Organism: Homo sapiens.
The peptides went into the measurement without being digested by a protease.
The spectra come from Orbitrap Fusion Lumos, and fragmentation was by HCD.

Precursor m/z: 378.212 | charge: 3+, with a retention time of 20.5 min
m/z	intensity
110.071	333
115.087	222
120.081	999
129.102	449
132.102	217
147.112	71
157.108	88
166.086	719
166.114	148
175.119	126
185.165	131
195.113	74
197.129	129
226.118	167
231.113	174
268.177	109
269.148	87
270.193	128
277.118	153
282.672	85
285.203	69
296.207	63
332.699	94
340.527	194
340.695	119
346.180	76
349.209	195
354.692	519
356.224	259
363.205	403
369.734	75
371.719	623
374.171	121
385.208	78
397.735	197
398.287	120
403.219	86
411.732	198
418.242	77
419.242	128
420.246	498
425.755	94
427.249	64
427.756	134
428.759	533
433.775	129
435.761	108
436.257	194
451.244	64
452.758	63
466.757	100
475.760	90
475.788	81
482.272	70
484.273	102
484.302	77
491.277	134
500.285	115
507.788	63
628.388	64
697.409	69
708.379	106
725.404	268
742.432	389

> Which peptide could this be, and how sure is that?
KRKTNNPQF
Estimated confidence: 0.99
Other candidates: none found

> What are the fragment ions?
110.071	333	unknown
115.087	222	unknown
120.081	999	immonium F
129.102	449	unknown
132.102	217	unknown
147.112	71	unknown
157.108	88	unknown
166.086	719	y1
166.114	148	unknown
175.119	126	unknown
185.165	131	unknown
195.113	74	unknown
197.129	129	unknown
226.118	167	PQ internal
231.113	174	unknown
268.177	109	b2-NH3
269.148	87	unknown
270.193	128	unknown
277.118	153	y2-NH3
282.672	85	unknown
285.203	69	b2
296.207	63	unknown
332.699	94	unknown
340.527	194	unknown
340.695	119	unknown
346.180	76	unknown
349.209	195	unknown
354.692	519	unknown
356.224	259	unknown
363.205	403	b6-NH3²⁺
369.734	75	unknown
371.719	623	b6²⁺
374.171	121	y3-NH3
385.208	78	unknown
397.735	197	unknown
398.287	120	unknown
403.219	86	unknown
411.732	198	b7-NH3²⁺
418.242	77	unknown
419.242	128	unknown
420.246	498	b7²⁺
425.755	94	unknown
427.249	64	unknown
427.756	134	unknown
428.759	533	unknown
433.775	129	unknown
435.761	108	unknown
436.257	194	unknown
451.244	64	unknown
452.758	63	unknown
466.757	100	unknown
475.760	90	b8-NH3²⁺
475.788	81	unknown
482.272	70	unknown
484.273	102	b8²⁺
484.302	77	unknown
491.277	134	unknown
500.285	115	unknown
507.788	63	unknown
628.388	64	b5
697.409	69	unknown
708.379	106	unknown
725.404	268	b6-NH3
742.432	389	b6

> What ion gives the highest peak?
That peak, m/z 120.081, is immonium F: the immonium ion of phenylalanine.

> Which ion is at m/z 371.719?
m/z 371.719 represents b6²⁺, namely the first 6 residues (KRKTNN), charge 2+.